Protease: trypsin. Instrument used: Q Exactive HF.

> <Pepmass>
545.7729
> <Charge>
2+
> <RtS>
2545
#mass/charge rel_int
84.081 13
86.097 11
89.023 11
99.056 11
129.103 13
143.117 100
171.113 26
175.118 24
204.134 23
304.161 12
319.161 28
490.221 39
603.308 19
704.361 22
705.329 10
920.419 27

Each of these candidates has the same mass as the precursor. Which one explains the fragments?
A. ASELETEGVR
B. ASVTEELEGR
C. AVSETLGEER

C

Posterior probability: 99%
Matched peaks: 86.097: immonium L/I; 143.117: a2; 171.113: b2; 175.118: y1; 304.161: y2; 490.221: y4; 603.308: y5; 704.361: y6; 920.419: y8